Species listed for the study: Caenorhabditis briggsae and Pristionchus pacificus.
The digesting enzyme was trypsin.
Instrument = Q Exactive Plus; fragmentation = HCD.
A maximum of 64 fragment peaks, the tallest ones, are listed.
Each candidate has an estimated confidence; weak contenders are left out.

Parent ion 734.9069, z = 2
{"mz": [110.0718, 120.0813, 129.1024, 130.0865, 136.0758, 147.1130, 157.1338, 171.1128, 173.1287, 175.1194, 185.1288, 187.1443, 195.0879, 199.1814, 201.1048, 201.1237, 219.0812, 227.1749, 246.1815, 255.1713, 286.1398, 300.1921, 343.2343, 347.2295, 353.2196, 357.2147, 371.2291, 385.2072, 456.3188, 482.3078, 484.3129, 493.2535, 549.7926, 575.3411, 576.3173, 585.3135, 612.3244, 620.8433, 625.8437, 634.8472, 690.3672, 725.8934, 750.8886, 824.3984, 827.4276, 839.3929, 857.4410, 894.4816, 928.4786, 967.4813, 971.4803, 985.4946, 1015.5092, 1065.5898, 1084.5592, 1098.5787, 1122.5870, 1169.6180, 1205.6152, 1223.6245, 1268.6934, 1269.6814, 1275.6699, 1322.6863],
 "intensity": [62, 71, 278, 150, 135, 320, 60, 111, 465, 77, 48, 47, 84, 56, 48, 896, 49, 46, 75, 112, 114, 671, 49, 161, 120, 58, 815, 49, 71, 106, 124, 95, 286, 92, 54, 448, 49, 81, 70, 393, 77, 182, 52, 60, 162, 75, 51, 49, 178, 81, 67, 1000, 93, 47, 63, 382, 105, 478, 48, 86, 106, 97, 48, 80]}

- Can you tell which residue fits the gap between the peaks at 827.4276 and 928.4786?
  The step is 101.0510; threonine (T) has residue mass 101.0477 and matches it.

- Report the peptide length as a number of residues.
  14 residues in total.

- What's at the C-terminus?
  K (lysine).

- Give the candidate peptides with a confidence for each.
  SLVAIGTHDLDTVK (0.99)

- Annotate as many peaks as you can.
    110.0718 imm. H
  129.1024 y1-H2O
  130.0865 y1-NH3
  147.1130 y1
  157.1338 int AI-CO
  171.1128 int VA
  173.1287 a2
  185.1288 int AI
  201.1237 b2
  246.1815 y2
  300.1921 b3
  343.2343 a4
  347.2295 y3
  353.2196 b4-H2O
  371.2291 b4
  456.3188 a5
  484.3129 b5
  493.2535 y9++
  549.7926 y10++
  575.3411 y5
  585.3135 y11++
  612.3244 b12++
  625.8437 y12-H2O++
  634.8472 y12++
  690.3672 y6
  725.8934 prec-H2O++
  827.4276 y7
  928.4786 y8
  967.4813 y9-H2O
  985.4946 y9
  1098.5787 y10
  1122.5870 b11
  1169.6180 y11
  1205.6152 b12-H2O
  1223.6245 b12
  1268.6934 y12
  1322.6863 b13